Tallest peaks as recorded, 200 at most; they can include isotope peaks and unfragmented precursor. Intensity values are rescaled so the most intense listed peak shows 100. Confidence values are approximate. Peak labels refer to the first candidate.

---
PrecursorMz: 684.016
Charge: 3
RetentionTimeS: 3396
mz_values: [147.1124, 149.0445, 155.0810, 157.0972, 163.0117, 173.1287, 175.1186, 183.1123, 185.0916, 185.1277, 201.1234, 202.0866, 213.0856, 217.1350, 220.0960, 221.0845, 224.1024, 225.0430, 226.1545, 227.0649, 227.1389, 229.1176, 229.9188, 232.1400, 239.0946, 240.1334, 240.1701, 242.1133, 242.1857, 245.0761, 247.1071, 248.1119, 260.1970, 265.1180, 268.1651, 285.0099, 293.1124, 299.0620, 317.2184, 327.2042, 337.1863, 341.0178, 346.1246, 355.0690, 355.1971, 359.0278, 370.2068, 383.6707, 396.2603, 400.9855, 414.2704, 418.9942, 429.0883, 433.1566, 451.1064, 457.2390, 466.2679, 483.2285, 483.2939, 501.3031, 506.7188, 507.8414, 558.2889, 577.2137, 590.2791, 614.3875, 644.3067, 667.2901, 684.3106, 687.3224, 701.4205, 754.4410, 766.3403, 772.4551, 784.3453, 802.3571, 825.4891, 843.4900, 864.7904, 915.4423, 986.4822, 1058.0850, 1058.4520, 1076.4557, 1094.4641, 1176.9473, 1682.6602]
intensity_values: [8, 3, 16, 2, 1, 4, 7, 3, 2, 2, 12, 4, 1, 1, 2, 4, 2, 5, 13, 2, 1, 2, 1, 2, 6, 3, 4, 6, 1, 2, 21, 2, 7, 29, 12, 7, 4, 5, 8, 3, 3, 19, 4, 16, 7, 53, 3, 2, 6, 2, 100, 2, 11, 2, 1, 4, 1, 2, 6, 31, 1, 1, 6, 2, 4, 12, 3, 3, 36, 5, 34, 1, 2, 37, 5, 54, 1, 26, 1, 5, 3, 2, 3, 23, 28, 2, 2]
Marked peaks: 147.1124 = y1; 260.1970 = y2; 317.2184 = y3; 414.2704 = y4; 501.3031 = y5; 614.3875 = y6; 701.4205 = y7; 772.4551 = y8; 843.4900 = y9; 293.1124 = b2; 1094.4641 = b10; 242.1857 = y2-H2O; 396.2603 = y4-H2O; 483.2939 = y5-H2O; 754.4410 = y8-H2O; 825.4891 = y9-H2O; 644.3067 = b6-H2O; 1076.4557 = b10-H2O; 265.1180 = a2; 155.0810 = int. PG; 157.0972 = int. SP-CO; 173.1287 = int. SI-CO; 183.1123 = int. SI-H2O; 185.0916 = int. SP; 185.1277 = int. IA; 201.1234 = int. SI; 224.1024 = int. SPG-H2O; 226.1545 = int. PK; 227.0649 = int. ED-H2O; 229.1176 = int. DI; 242.1133 = int. SPG; 245.0761 = int. ED; 268.1651 = int. PGL; 346.1246 = int. TED; 355.1971 = int. ISPG; 370.2068 = int. PKGS; 433.1566 = int. STED; 457.2390 = int. PKGSS; 558.2889 = int. PKGSST
Matches:
1. EYPKGSSTEDIAASISPGLK [firm]
Mods: none
Elemental formula: C89H144N22O33
Monoisotopic mass: 2049.0266 Da
Matched intensity: 59%
Bond coverage: 11 of 19
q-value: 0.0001
Protein match: Threonine--tRNA ligase (thrS, A0A0B6AR13)
Position in protein: 16-35
Protein's organism: Priestia megaterium
Neutral mass: 2049.026 Da
Residues the ladder does not order: E1-Y2, P3-D10

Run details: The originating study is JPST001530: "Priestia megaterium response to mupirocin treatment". Organism(s): Priestia megaterium NBRC 15308 = ATCC 14581. The study examines the expression of two isoleucyl-tRNA synthetase genes (ileS1, constitutive; ileS2, stress-induced and conferring mupirocin resistance) in Priestia megaterium. Cells were grown under control conditions and with mupirocin, and their proteomes were analysed. Conditions of this sample: strain: NBRC 15308 (ATCC 14581). Proteolytic enzyme: trypsin. The experiment used Q Exactive as its mass spectrometer.